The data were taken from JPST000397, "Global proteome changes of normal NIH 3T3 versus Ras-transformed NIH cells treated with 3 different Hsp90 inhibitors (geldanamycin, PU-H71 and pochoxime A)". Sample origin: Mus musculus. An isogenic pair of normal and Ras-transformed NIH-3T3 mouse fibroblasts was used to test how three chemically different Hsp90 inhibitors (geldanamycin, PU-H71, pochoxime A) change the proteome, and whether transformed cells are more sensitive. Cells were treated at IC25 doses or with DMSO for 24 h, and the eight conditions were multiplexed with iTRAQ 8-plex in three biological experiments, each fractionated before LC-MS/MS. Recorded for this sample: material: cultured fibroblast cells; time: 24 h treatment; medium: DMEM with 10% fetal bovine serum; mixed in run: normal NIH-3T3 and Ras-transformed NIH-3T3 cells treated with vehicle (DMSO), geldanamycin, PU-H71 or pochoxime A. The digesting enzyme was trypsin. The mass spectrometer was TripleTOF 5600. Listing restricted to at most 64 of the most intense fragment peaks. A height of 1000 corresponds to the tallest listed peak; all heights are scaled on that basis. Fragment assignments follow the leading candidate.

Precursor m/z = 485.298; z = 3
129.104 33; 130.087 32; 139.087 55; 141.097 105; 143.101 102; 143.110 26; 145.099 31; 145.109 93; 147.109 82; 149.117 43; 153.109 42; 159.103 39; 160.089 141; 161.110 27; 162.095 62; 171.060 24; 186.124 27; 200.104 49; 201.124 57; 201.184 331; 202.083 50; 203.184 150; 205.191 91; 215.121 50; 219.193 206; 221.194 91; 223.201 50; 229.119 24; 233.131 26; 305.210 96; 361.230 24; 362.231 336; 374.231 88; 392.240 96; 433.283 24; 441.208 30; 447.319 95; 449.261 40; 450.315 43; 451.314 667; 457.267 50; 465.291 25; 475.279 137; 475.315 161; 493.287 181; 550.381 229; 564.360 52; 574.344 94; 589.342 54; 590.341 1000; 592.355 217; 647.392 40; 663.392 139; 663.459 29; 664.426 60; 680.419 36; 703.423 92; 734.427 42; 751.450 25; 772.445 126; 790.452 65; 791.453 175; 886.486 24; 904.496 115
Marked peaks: IS internal at 201.124, intact tag at 305.210, b1 at 362.231, a2 at 447.319, y1 at 451.314, b2 at 475.315, y2 at 550.381, b3 at 590.341, y3-NH3 at 647.392, y3 at 664.426, b4 at 703.423, y4-NH3 at 734.427, y4 at 751.450, b5-H2O at 772.445, b5 at 790.452, b6-H2O at 886.486, b6 at 904.496
Best hit: (+304.21)-GLDISNVK(+304.21), confident
Mods: an iTRAQ 8-plex tag on the N-terminus and an iTRAQ 8-plex tag on K8
Molecular formula: C50[13C]14H112N16[15N]2O19
Monoisotopic mass: 1452.8762 Da
Cleavages seen: 7 of 7
Neutral mass: 1452.872 Da
Order not shown by the fragments: none